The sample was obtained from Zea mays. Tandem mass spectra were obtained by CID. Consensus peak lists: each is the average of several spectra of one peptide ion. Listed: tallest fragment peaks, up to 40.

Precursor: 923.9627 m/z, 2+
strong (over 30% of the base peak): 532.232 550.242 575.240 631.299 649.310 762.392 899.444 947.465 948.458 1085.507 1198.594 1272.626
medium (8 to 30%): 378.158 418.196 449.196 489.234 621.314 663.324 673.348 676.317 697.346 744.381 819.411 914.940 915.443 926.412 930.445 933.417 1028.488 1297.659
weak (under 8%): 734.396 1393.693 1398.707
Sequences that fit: {"VYDATVLGEPEALAGDAR": 0.99}
Chemical formula: C80H127N21O29
Backbone bonds with an ion: 10 of 17
Assignments: 418.196: y4 | 489.234: y5 | 673.348: y7 | 899.444: y9 | 1028.488: y10 | 1085.507: y11 | 1198.594: y12 | 1297.659: y13 | 1398.707: y14 | 378.158: b3 | 449.196: b4 | 550.242: b5 | 649.310: b6 | 762.392: b7 | 819.411: b8 | 948.458: b9 | 532.232: b5-H2O | 631.299: b6-H2O | 744.381: b7-H2O | 930.445: b9-H2O | 621.314: a6 | 734.396: a7 | 914.940: prec-H2O++ | 915.443: prec-NH3++